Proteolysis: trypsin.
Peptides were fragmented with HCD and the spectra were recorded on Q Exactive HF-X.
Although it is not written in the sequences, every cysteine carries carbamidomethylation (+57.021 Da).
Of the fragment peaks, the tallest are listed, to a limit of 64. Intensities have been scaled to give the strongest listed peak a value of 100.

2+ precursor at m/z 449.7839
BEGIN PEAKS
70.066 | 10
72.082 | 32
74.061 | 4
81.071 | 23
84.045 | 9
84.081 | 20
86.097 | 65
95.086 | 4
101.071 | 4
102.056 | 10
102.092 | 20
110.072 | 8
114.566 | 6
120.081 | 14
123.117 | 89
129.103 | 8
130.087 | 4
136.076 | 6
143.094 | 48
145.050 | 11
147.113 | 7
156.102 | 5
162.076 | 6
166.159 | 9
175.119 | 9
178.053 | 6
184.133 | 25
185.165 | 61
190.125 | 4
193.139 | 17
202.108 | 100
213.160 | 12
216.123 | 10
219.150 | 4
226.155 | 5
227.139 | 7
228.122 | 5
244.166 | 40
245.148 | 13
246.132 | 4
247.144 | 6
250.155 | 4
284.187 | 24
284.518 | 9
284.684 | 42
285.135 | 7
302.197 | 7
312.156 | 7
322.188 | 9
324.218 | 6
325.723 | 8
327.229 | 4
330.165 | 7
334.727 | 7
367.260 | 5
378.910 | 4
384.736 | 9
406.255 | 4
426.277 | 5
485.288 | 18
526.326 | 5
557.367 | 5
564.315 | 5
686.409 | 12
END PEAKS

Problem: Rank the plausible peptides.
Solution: VIEVTLPK
Posterior probability: 98%

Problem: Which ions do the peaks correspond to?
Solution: 70.066 (immonium P), 72.082 (immonium V), 74.061 (immonium T), 84.045 (immonium E-H2O), 84.081 (immonium K-NH3), 86.097 (immonium L/I), 102.056 (immonium E), 129.103 (y1-H2O), 130.087 (y1-NH3), 147.113 (y1), 185.165 (a2), 213.160 (b2), 226.155 (y2-H2O), 227.139 (y2-NH3), 244.166 (y2), 312.156 (internal-EVT-H2O), 330.165 (internal-EVT), 557.367 (y5), 686.409 (y6)

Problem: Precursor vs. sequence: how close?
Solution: The deviation from the calculated m/z of 449.7840 is -0.3 ppm.

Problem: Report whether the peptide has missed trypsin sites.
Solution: No.

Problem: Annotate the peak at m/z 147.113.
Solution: Peak at m/z 147.113, assigned y1: the last residue (K), charge 1+.